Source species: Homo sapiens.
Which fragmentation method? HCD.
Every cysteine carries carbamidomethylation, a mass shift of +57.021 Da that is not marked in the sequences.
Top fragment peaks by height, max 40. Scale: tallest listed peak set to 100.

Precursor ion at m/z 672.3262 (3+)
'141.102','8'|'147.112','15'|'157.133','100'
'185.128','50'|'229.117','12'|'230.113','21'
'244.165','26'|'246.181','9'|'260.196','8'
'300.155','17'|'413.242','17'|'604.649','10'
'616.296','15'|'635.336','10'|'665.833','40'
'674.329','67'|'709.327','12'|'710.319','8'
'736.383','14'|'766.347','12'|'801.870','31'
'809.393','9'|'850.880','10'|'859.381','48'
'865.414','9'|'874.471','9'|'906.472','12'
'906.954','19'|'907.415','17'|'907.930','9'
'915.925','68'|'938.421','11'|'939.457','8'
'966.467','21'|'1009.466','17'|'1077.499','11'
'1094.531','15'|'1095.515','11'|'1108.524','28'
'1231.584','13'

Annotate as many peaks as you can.
y1 147.112, a2 157.133, b2 185.128, int. LD 229.117, int. QT 230.113, y2 246.181, int. LDA 300.155, b4 413.242, y11^2 616.296, y6 635.336, y13^2 709.327, y7 736.383, y14^2 766.347, y15^2 801.870, y16-17^2 850.880, y16^2 859.381, y8 865.414, y17-17^2 907.415, y17^2 915.925, y9 966.467, y10-17 1077.499, y10 1094.531, y11 1231.584

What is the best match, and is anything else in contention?
#1 AILDANDAHQTETSSSQVK (0.99)

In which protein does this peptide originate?
Signal recognition particle subunit SRP68 (SRP68, Q9UHB9), residues 531 to 549.